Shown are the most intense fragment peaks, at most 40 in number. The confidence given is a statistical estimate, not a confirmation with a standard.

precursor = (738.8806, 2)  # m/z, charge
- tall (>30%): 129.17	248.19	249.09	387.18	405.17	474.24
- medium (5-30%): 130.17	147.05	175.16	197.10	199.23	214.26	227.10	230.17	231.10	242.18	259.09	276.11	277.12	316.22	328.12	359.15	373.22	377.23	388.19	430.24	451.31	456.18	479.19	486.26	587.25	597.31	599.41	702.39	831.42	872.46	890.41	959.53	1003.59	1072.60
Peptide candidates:
* EFQIKEDIPETK, confident
Chemical formula: C66H105N15O23; Calculated monoisotopic mass: 1475.7508 Da; Protein match: N-myc-interactor (NMI, Q13287); Taxon: Homo sapiens; Observed mass: 1475.747 Da; Residues whose order the peaks leave open: E1-F2, P9-E10
Ion assignments: {"y4": 474.24, "y2": 248.19, "b3-H2O": 387.18, "y1-H2O": 129.17, "b3": 405.17, "y8": 959.53, "y2-NH3": 231.10, "y1": 147.05, "y5": 587.25, "b2-H2O": 259.09, "b7": 890.41, "y2-H2O": 230.17, "y7": 831.42, "y4-H2O": 456.18, "y9": 1072.60, "b7-H2O": 872.46, "y3-H2O": 359.15, "b2": 277.12, "b8": 1003.59, "y6": 702.39}

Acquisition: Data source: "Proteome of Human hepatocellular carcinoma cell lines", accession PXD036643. Organism of origin: Homo sapiens. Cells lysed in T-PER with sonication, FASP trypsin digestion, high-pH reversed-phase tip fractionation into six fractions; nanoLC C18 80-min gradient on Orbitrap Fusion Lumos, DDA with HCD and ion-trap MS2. The sample: run type: fraction series; strain: HCCLM3; material: cultured cells; health: hepatocellular carcinoma; medium: DMEM with 10% fetal bovine serum; extract: whole-cell lysate tryptic peptides, high-pH reversed-phase fractionated; fraction: 1. The protease used was trypsin. Spectra were acquired by HCD fragmentation. Low-resolution MS/MS; allow 0.5 m/z on fragment masses.